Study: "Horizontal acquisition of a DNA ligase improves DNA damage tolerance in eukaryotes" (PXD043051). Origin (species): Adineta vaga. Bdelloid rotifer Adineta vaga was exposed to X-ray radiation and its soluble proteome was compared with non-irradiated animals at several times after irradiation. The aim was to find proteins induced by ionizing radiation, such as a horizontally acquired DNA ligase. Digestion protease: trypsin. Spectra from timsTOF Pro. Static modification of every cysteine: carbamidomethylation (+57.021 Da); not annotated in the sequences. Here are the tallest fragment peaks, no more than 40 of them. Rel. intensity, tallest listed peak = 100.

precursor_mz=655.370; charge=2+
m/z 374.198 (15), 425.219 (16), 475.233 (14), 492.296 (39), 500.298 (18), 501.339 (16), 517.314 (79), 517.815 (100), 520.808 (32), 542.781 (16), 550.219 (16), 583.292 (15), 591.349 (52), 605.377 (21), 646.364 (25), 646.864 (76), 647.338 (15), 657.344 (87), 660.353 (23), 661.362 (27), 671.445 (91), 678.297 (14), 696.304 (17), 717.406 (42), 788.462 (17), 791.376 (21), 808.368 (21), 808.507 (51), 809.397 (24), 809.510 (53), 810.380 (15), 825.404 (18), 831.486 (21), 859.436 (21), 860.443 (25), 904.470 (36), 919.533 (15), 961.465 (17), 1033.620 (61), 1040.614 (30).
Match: EFPQHGLIAIGK, 0.90
Modifications: none
Molecular formula: C61H96N16O16
Calculated monoisotopic mass: 1308.7190 Da
Backbone bonds with an ion: 4 of 11
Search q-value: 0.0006
Observed mass: 1308.725 Da
Order not shown by the fragments: E1-F2, P3-Q4, G6-L7, I8-K12
Fragment assignments:
m/z 374.198 (15) (?), 425.219 (16) (?), 475.233 (14) (?), 492.296 (39) (?), 500.298 (18) (?), 501.339 (16) (y5), 517.314 (79) (y10(2+)), 517.815 (100) (y10(2+) isotope), 520.808 (32) (?), 542.781 (16) (?), 550.219 (16) (?), 583.292 (15) (?), 591.349 (52) (?), 605.377 (21) (?), 646.364 (25) (p-H2O(2+)), 646.864 (76) (?), 647.338 (15) (?), 657.344 (87) (?), 660.353 (23) (?), 661.362 (27) (?), 671.445 (91) (y7), 678.297 (14) (b6-H2O), 696.304 (17) (?), 717.406 (42) (?), 788.462 (17) (?), 791.376 (21) (?), 808.368 (21) (?), 808.507 (51) (y8), 809.397 (24) (b7), 809.510 (53) (y8 isotope), 810.380 (15) (?), 825.404 (18) (?), 831.486 (21) (?), 859.436 (21) (?), 860.443 (25) (?), 904.470 (36) (b8-H2O), 919.533 (15) (y9-NH3), 961.465 (17) (?), 1033.620 (61) (y10), 1040.614 (30) (?).